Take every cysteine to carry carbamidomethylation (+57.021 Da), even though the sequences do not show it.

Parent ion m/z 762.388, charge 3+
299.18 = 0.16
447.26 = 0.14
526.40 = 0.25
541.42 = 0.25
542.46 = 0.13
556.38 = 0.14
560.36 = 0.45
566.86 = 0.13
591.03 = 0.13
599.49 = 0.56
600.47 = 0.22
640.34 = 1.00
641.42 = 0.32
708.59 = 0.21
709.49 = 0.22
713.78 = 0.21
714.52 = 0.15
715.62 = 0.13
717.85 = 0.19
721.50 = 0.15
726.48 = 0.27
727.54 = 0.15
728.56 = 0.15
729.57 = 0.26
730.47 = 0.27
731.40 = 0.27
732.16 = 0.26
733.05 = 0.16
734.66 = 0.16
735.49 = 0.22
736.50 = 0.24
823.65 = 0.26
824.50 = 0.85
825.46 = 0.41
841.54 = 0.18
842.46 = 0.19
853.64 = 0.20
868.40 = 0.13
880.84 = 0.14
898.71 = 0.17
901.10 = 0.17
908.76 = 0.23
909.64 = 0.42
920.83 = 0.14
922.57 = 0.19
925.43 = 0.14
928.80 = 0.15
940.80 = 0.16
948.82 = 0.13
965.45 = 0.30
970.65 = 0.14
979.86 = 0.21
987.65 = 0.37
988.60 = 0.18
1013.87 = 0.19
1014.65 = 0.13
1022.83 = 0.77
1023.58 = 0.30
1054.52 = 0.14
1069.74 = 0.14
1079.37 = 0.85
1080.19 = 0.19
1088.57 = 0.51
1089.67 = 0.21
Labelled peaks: 526.40 = y(4); 640.34 = y(5) +N; 824.50 = y(7) +AL; 987.65 = y(8) +Y; 1088.57 = y(9) +T; 965.45 = y(16)^2; 1022.83 = y(17)^2 +N; 1079.37 = y(18)^2 +L; 599.49 = b(10)^2; 823.65 = b(14)^2; 880.84 = b(15)^2 +N; 641.42 = y(5)+i; 988.60 = y(8)+i; 1089.67 = y(9)+i
Leading candidate: KLNIAREEQDTYALNSYTR [secure]
PTMs: none
Share of listed intensity explained: 40%
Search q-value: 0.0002
Source protein: Acetyl-CoA acetyltransferase 1 (ACAT1, A0AC11ET03)
Position in protein: 224-242
Species: Ovis aries
Observed mass: 2284.142 Da
Residues whose order the peaks leave open: I4-D10, A13-L14, S16-R19

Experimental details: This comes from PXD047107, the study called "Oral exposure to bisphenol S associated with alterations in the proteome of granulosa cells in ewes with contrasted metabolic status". The sample comes from Ovis aries. Sample conditions: strain: Ile-de-France; material: granulosa cells from preovulatory follicles; fraction: gel band 1. Digestion was done with trypsin. MS/MS acquired on LTQ Orbitrap Velos. Fragment m/z values are accurate only to about 0.5.